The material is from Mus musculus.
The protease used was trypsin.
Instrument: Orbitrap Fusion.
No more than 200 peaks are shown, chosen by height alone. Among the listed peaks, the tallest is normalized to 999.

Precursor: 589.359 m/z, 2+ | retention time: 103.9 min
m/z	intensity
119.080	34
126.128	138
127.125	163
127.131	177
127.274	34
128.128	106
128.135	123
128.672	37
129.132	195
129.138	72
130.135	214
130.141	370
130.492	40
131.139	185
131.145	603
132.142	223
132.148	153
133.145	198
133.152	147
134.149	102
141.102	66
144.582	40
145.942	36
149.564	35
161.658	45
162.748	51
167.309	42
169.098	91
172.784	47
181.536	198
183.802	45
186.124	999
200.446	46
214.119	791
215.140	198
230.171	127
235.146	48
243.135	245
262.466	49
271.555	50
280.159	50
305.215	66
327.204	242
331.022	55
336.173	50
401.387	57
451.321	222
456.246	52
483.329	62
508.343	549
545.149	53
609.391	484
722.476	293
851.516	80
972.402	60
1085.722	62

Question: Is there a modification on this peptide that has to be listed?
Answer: Yes, the peptide has a TMTpro tag on K8.

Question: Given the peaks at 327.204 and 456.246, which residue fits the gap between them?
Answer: They sit 129.042 apart, and that matches glutamate (E) (residue mass 129.043).

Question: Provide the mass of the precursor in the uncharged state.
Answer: With 1.00728 as the proton mass, (m/z − 1.00728) × 2 = 1176.703 Da.

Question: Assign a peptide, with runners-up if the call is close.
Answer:
* NVLELTGK(+304.21), high, 99%

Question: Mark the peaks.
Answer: reporter ion (126.128) | reporter ion (127.125) | reporter ion (127.131) | reporter ion (128.128) | reporter ion (128.135) | reporter ion (129.132) | reporter ion (129.138) | reporter ion (130.135) | reporter ion (130.141) | reporter ion (131.139) | reporter ion (131.145) | reporter ion (132.142) | reporter ion (132.148) | reporter ion (133.145) | reporter ion (133.152) | reporter ion (134.149) | a(2) (186.124) | b(2) (214.119) | int. LT (215.140) | int. LE (243.135) | whole tag (305.215) | b(3) (327.204) | y(1) (451.321) | b(4) (456.246) | y(2) (508.343) | y(3) (609.391) | y(4) (722.476) | y(5) (851.516)

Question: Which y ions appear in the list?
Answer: y1, y2, y3, y4 and y5.

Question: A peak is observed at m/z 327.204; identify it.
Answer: The m/z 327.204 peak is b(3), meaning the first 3 residues (NVL), charge 1+.